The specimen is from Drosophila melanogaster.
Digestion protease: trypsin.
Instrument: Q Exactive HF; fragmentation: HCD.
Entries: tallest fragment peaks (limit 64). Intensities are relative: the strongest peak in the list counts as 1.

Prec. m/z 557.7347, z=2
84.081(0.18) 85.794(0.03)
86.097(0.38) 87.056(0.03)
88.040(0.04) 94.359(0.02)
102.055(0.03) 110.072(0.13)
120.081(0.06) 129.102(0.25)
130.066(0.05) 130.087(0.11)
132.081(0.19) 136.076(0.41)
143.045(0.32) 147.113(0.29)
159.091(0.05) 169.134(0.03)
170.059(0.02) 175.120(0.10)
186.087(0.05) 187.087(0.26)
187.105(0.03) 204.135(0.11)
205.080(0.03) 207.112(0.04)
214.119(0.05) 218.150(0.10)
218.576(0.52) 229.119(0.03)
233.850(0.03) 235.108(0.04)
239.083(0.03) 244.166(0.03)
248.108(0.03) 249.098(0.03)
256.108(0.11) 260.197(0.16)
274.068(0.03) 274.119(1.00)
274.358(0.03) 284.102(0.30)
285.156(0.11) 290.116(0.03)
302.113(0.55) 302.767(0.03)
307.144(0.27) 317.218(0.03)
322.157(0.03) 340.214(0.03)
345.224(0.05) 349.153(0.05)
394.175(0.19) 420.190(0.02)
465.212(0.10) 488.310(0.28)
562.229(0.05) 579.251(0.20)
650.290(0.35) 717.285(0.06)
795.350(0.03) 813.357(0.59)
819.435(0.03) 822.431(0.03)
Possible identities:
- DWYANASC[Carbamidomethyl]K | firm, 99%
Molecular formula: C48H67N13O16S
Mass error: -0.1 ppm
Bond coverage: 7 of 8
Order not fixed by the main ion series: D1-W2
Assigned peaks:
  84.081 imm K-NH3
  87.056 imm N
  88.040 a1
  129.102 y1-H2O
  130.087 y1-NH3
  136.076 imm Y
  147.113 y1
  159.091 imm W
  186.087 AN internal
  207.112 YA-CO internal
  235.108 YA internal
  274.119 a2
  284.102 b2-H2O
  290.116 y2-NH3
  302.113 b2
  307.144 y2
  349.153 YAN internal
  394.175 y3
  420.190 YANA internal
  465.212 y4
  562.229 y5-NH3
  579.251 y5
  650.290 y6
  795.350 y7-H2O
  813.357 y7